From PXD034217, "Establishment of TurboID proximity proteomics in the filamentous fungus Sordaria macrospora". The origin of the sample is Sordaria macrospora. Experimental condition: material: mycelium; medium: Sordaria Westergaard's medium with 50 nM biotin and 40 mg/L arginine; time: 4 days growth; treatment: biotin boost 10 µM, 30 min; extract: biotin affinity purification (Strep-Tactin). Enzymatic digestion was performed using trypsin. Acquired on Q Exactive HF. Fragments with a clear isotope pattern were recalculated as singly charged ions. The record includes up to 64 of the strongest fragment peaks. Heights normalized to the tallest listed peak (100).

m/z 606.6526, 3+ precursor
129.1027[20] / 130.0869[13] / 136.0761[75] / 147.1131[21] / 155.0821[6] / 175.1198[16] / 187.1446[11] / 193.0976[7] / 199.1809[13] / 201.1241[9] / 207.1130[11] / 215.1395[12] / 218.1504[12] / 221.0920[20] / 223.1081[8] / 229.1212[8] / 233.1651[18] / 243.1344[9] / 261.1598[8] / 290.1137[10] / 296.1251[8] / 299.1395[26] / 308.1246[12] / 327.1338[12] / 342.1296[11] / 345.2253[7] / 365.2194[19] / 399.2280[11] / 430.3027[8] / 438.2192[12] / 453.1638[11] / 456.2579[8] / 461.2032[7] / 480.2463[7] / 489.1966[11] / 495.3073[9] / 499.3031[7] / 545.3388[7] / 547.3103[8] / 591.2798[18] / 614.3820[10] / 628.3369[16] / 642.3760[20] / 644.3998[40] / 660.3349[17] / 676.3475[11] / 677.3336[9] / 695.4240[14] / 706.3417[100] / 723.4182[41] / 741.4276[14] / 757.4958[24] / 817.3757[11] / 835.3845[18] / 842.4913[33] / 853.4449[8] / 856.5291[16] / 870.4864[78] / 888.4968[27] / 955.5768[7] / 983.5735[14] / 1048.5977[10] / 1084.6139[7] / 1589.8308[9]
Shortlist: {"LDARPGLFLEPT(+27.99)DFAK": "90%"}
Elemental formula: C84H128N20O25
Monoisotopic mass: 1816.9360 Da
Bond coverage: 10 of 15
From protein: Pyruvate carboxylase (SMACR_05967, A0A8S8ZUM7)
Taxon: Sordaria macrospora
Stretches of unproven order: L1-D2, A3-R4, P5-L7, P11-T12
Marked peaks: 129.1027: y1-H2O | 130.0869: y1-NH3 | 147.1131: y1 | 201.1241: a2 | 218.1504: y2 | 229.1212: b2 | 342.1296: internal PT(+27.99)D | 365.2194: y3 | 456.2579: b4 | 480.2463: y4 | 489.1966: internal PT(+27.99)DF | 591.2798: y5-H2O | 695.4240: a7 | 706.3417: y6 | 723.4182: b7 | 817.3757: y7-H2O | 835.3845: y7 | 842.4913: a8 | 870.4864: b8 | 955.5768: a9 | 983.5735: b9 | 1589.8308: y14